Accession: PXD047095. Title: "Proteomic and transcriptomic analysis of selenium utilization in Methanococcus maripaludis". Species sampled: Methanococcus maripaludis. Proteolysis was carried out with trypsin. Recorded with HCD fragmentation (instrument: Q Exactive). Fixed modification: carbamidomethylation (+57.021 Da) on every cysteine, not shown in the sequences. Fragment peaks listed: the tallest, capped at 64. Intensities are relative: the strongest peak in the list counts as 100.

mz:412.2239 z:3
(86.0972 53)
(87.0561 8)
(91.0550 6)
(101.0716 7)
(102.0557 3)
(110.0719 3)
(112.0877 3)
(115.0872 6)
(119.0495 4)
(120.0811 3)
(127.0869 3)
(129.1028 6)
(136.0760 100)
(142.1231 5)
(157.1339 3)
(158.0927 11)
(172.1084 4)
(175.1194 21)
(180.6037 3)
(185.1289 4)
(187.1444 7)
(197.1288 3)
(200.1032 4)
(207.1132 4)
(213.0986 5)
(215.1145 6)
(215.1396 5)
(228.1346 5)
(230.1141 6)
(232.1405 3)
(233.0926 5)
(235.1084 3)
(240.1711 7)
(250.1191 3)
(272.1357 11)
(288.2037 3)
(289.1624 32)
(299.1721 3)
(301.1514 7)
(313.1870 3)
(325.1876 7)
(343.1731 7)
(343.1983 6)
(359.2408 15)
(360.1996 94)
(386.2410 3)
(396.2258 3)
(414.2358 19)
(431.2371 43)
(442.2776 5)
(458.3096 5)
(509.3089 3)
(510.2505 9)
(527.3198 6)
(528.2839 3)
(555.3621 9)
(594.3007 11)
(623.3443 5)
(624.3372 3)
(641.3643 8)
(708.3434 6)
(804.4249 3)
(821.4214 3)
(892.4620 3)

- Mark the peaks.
  imm L/I 86.0972
imm N 87.0561
imm Q 101.0716
imm R-NH3 112.0877
imm Y 136.0760
internal AL-CO 157.1339
y1-NH3 158.0927
internal QA-CO 172.1084
y1 175.1194
y4++ 180.6037
internal AL 185.1289
a2 187.1444
b2-H2O 197.1288
internal QA 200.1032
internal YA-CO 207.1132
y2-NH3 215.1145
b2 215.1396
internal LN 228.1346
internal TQ 230.1141
y2 232.1405
internal YA 235.1084
y3-NH3 272.1357
y3 289.1624
internal ALN 299.1721
internal TQA 301.1514
internal QAL 313.1870
b3-H2O 325.1876
y4-NH3 343.1731
b3 343.1983
y4 360.1996
a4 386.2410
b4-H2O 396.2258
b4 414.2358
y5 431.2371
b5-H2O 509.3089
b5 527.3198
y6 594.3007
b6-NH3 624.3372
b6 641.3643
y7 708.3434
b7 804.4249
y8 821.4214
y9 892.4620

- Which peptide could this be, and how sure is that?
  1) LTQALNYAAGGR [very high]

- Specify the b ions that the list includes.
  b2, b3, b4, b5, b6 and b7.

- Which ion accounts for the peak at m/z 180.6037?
  Ion y4++ is the peak at m/z 180.6037: the last 4 residues (AGGR), charge 2+.

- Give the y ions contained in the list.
  y1, y2, y3, y4, y5, y6, y7, y8 and y9.